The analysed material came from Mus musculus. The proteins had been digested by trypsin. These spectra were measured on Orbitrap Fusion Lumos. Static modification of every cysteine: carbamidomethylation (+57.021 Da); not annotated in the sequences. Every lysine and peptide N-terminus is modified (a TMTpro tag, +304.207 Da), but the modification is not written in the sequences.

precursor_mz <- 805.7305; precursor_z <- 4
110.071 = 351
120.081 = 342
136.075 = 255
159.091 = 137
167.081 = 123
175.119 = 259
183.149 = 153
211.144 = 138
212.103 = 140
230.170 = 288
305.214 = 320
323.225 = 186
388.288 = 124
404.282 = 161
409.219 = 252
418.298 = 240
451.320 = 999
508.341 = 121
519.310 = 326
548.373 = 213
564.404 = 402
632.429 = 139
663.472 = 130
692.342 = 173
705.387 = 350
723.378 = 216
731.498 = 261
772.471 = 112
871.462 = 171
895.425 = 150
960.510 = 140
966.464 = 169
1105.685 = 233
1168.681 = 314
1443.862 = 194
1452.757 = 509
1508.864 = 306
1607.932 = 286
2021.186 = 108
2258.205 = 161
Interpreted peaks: y1 (451.320), y2 (564.404), y3 (663.472), b8 (1508.864), b9 (1607.932), b5-CH4SO (1105.685), imm. H (110.071), imm. F (120.081), tag ion (305.214)
Candidates, best first:
1) KGM(+15.99)LDPLEVHLLDFPNIVIK | high
Modifications: oxidation on M3; Share of listed intensity explained: 35%; Cleavages seen: 5 of 19; From protein: Pre-mRNA-processing-splicing factor 8 (Prpf8, Q99PV0); Position in protein: 1866-1885; Precursor neutral mass: 3218.893 Da; Residues the ladder does not order: K1-E8, H10-I17